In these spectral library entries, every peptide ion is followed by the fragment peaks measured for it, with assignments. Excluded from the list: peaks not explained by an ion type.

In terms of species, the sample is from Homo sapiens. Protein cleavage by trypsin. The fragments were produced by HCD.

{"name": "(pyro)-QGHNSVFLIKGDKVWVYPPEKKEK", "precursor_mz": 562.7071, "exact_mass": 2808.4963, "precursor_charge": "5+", "mass_to_charge": [258.162, 278.125, 301.151, 306.119, 404.250, 419.245, 420.162, 428.251, 489.187, 507.196, 509.784, 532.351, 554.308, 559.305, 573.802, 588.251, 606.262, 643.354, 652.352, 704.373, 753.332, 758.443, 837.488, 855.492, 866.415, 979.499, 1018.563], "i": [37, 15, 15, 24, 13, 25, 35, 80, 20, 40, 18, 17, 26, 15, 13, 53, 54, 19, 24, 16, 72, 60, 17, 100, 28, 14, 26], "label": ["y4-NH3++", "a3", "internal NSV", "b3", "y3", "y7-H2O++", "b4", "y7++", "b5-H2O", "b5", "y8++", "y4", "b10++", "precursor-NH3^5", "b11-H2O++", "b6-H2O", "b6", "y10-H2O++", "y10++", "b13++", "b7", "y6", "y7-H2O", "y7", "b8", "b9", "y8"]}
Est. probability: 99%

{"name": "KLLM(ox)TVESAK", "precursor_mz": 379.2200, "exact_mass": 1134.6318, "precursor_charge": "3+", "mass_to_charge": [129.102, 130.086, 147.112, 199.180, 200.138, 201.123, 211.108, 218.149, 224.175, 225.159, 227.175, 229.117, 242.186, 261.126, 287.169, 305.181, 337.259, 338.241, 344.163, 355.269, 362.174, 407.226, 416.213, 434.224, 438.306, 502.307, 533.293, 568.318, 585.338, 603.349, 634.337], "i": [100, 45, 61, 22, 12, 7, 9, 27, 6, 17, 3, 1, 3, 6, 2, 33, 9, 12, 3, 25, 2, 3, 54, 50, 16, 8, 10, 2, 11, 3, 7], "label": ["y1-H2O", "y1-NH3", "y1", "internal LL-CO", "y2-H2O", "y2-NH3", "internal VE-H2O", "y2", "b2-H2O", "b2-NH3", "internal LL", "internal VE", "b2", "internal LM(ox)", "y3-H2O", "y3", "b3-H2O", "b3-NH3", "internal LM(ox)T-H2O", "b3", "internal LM(ox)T", "b7-H2O++", "y4-H2O", "y4", "b4-CH4SO", "b4", "y5", "precursor++", "b5-H2O", "b5", "y6"]}
Est. probability: 90%